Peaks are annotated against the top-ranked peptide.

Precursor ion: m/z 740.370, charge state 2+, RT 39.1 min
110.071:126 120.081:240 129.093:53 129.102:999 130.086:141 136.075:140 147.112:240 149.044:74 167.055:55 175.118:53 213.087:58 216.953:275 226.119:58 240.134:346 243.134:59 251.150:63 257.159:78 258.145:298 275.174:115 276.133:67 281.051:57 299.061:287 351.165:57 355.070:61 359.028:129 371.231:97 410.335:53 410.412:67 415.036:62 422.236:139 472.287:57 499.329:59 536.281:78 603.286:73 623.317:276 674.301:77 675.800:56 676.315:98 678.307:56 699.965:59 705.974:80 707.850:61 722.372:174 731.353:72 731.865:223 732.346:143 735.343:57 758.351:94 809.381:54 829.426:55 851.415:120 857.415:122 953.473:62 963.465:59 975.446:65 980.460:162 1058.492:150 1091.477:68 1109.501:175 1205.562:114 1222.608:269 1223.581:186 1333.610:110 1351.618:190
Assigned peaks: {"y1": 147.112, "y2": 275.174, "y3": 422.236, "y4": 536.281, "y5": 623.317, "y6": 722.372, "y7": 851.415, "y8": 980.460, "y9": 1109.501, "y10": 1222.608, "y11": 1351.618, "y11(2+)": 676.315, "b2": 258.145, "b3": 371.231, "b6": 758.351, "b7": 857.415, "b9": 1058.492, "b10": 1205.562, "b10(2+)": 603.286, "b11": 1333.610, "y1-H2O": 129.102, "y1-NH3": 130.086, "y2-H2O": 257.159, "y9-H2O": 1091.477, "b2-H2O": 240.134, "a7": 829.426, "precursor-H2O(2+)": 731.353, "precursor-NH3(2+)": 731.865, "int. EL": 243.134, "int. FQ": 276.133, "Imm-F": 120.081}
Top candidate: KELEEEVSNFQK [99%]
Mods: none
Matched intensity: 66%
Protein match: Septin-11 (Septin11, Q8C1B7)
Location: 386-397

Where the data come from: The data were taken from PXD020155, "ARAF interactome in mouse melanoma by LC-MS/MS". The analysed material came from Mus musculus. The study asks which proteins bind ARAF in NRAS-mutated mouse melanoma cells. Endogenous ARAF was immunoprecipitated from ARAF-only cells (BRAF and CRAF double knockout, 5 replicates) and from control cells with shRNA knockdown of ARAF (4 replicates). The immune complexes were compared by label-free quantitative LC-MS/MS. Recorded for this sample: strain: NRAS-mutated mouse melanoma cells; material: cultured melanoma cells; medium: HAM F-12 with 10% fetal bovine serum; extract: anti-ARAF immunoprecipitation, on-bead tryptic digest. Digest: trypsin. Instrument: Q Exactive HF-X, HCD.